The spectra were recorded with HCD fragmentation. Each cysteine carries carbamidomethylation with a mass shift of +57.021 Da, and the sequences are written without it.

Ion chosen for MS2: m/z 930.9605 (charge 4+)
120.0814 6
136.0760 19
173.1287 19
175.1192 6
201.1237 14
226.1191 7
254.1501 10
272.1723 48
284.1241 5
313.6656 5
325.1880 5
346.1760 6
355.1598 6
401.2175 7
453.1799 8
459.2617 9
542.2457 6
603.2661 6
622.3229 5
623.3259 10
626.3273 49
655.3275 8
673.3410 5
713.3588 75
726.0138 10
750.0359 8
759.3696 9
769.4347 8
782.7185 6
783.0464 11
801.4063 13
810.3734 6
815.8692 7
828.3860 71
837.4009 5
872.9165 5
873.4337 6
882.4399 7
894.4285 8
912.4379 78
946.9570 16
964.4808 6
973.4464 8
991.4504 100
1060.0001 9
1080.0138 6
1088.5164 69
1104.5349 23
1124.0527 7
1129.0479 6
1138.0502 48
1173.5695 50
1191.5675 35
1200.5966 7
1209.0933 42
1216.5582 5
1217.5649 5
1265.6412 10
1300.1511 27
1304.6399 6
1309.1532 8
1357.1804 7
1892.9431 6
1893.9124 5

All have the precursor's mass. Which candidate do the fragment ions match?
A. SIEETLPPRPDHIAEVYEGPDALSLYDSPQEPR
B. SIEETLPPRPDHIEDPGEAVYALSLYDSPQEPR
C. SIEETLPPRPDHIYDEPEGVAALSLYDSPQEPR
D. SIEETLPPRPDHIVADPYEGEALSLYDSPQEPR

The answer is C. Compare the matched b and y ions: 18 for A, 18 for B, 24 for C and 19 for D.

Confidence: secure, 99%
Annotation: immonium Y = 136.0760 | a2 = 173.1287 | y1 = 175.1192 | b2 = 201.1237 | internal PQ = 226.1191 | y2 = 272.1723 | internal PEG = 284.1241 | y5(2+) = 313.6656 | internal PQE = 355.1598 | y3 = 401.2175 | b5-H2O = 542.2457 | y5 = 626.3273 | b6-H2O = 655.3275 | b6 = 673.3410 | y6 = 713.3588 | b19(3+) = 726.0138 | b21(3+) = 782.7185 | b21(3+) 13C = 783.0464 | y7-H2O = 810.3734 | y7 = 828.3860 | b15-H2O(2+) = 873.4337 | b15(2+) = 882.4399 | b16(2+) = 946.9570 | y8-H2O = 973.4464 | y8 = 991.4504 | b18(2+) = 1060.0001 | b19(2+) = 1088.5164 | y9 = 1104.5349 | b20-H2O(2+) = 1129.0479 | b20(2+) = 1138.0502 | b21(2+) = 1173.5695 | y10 = 1191.5675 | b22(2+) = 1209.0933 | b23(2+) = 1265.6412 | b24-H2O(2+) = 1300.1511 | y11 = 1304.6399 | b24(2+) = 1309.1532 | b25-NH3(2+) = 1357.1804